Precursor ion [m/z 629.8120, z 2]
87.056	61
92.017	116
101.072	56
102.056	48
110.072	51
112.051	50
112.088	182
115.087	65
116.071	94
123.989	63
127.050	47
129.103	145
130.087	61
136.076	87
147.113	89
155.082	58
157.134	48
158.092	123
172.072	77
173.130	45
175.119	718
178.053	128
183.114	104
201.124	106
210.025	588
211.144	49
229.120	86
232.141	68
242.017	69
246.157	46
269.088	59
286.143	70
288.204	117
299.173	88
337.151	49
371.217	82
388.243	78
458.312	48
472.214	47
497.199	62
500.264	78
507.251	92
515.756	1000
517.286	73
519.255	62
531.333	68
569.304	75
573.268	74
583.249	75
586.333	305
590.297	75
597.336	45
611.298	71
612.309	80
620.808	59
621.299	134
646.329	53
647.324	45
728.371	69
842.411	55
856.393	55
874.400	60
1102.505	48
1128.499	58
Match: LDGNNVEEGRR
Confidence: high
Calculated monoisotopic mass: 1257.6062 Da
Error: +2.6 ppm
Intensity explained: 48%
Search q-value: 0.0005
Protein match: Succinate--CoA ligase [ADP-forming] subunit beta (sucC, A0R3M4)
Protein positions: 348-358
Ions assigned: [(87.056, "imm. N"), (102.056, "imm. E"), (112.088, "imm. R-NH3"), (158.092, "y1-NH3"), (172.072, "internal-GN"), (175.119, "y1"), (201.124, "a2"), (229.120, "b2"), (286.143, "b3"), (371.217, "y3-NH3"), (388.243, "y3"), (472.214, "internal-EEGR"), (497.199, "b5-NH3"), (500.264, "y4-NH3"), (515.756, "y9²⁺"), (517.286, "y4"), (573.268, "y10²⁺"), (620.808, "precursor-H2O²⁺"), (621.299, "precursor-NH3²⁺"), (646.329, "y5"), (728.371, "y6-NH3"), (842.411, "y7-NH3"), (1128.499, "y10-NH3")]

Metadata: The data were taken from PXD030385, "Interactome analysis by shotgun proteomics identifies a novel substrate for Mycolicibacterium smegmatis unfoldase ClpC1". Biological source: Mycolicibacterium smegmatis MC2 155. Conditions of this sample: strain: MC2155; treatment: anti-FLAG co-immunoprecipitation. The sample was digested using trypsin. Tandem mass spectra were obtained on Q Exactive.